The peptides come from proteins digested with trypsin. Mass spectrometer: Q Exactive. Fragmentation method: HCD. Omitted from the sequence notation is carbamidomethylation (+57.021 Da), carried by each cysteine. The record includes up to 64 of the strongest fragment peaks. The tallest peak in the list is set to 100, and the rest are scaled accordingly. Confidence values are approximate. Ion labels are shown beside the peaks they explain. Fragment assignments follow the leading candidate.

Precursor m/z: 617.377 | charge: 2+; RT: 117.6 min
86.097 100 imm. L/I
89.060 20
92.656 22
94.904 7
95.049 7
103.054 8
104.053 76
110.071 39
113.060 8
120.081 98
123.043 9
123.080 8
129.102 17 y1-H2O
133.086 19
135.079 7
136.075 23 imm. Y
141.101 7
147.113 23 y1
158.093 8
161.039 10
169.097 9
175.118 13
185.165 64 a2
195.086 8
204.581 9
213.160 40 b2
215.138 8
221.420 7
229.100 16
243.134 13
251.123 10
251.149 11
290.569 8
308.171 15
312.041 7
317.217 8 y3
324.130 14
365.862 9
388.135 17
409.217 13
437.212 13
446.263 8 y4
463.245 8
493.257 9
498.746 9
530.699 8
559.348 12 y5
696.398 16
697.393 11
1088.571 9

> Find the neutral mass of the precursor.
1232.739 Da, the result of (m/z minus 1.00728) times 2.

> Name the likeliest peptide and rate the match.
LVLSYVLEGLK (confidence 0.99)

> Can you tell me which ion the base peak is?
m/z 86.097, ion imm. L/I, the immonium ion of leucine or isoleucine.

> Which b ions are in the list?
b2.

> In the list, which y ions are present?
y1, y3, y4 and y5.

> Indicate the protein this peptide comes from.
Erythroid differentiation-related factor 1 (EDRF1, Q3B7T1), residues 603 to 613.